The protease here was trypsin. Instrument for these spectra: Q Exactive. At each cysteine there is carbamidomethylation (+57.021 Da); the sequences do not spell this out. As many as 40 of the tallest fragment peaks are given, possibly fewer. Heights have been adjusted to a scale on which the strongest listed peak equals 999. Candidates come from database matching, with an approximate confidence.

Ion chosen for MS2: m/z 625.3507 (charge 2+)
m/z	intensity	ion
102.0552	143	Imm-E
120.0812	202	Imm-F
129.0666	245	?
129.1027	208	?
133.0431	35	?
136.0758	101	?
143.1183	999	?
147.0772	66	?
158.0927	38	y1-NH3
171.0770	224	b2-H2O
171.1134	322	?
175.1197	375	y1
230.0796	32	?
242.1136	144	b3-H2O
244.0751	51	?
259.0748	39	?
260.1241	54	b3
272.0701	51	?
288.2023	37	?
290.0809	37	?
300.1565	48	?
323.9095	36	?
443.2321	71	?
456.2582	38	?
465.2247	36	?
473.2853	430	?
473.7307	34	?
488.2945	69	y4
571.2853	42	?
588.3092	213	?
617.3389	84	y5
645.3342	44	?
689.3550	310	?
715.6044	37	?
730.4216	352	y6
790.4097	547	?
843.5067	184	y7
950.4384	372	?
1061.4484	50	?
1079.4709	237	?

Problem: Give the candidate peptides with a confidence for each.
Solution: TSAFIIEGQKR, 0.99
Further peaks fit a co-eluting peptide: GIECTTDNALR (2+), giving b2 171.1134, y2 288.2023, b3 300.1565, y4 473.2853, y5 588.3092, y6 689.3550, y7 790.4097, y8 950.4384